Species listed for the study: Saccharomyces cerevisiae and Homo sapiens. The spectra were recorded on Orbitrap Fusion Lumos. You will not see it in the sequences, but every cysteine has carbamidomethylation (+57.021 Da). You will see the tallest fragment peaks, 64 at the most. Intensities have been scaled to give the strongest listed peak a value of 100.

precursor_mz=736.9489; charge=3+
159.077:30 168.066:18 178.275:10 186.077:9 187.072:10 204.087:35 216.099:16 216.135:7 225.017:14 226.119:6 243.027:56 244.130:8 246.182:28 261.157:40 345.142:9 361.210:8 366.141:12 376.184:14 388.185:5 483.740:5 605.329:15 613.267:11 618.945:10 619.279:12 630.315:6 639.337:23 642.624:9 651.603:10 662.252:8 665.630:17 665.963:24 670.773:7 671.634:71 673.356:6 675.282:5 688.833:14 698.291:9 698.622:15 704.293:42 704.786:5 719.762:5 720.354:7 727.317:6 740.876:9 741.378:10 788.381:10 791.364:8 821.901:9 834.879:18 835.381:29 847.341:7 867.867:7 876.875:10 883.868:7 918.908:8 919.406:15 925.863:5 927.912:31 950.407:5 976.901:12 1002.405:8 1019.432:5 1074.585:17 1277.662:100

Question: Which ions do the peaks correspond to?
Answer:
261.157  y2
376.184  y3
605.329  y5
720.354  y6
835.381  y7
950.407  y8
159.077  b2
216.099  b3
345.142  b4
673.356  b7
788.381  b8
244.130  y2-NH3
1019.432  y9-H3PO4
662.252  y11-H3PO4++
719.762  y12-H3PO4++
883.868  y15-H3PO4++
976.901  y17-H3PO4++
925.863  b17-H3PO4++
704.293  parent-H3PO4+++

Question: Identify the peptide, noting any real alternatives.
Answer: SAGESKLDS[Phospho]HS[Phospho]DDDTKDNK
How sure: 99%

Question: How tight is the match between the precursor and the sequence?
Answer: The computed m/z is 736.9492; the error is therefore -0.4 ppm.

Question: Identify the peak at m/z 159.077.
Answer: Peak at m/z 159.077, assigned b2: the first 2 residues (SA), charge 1+.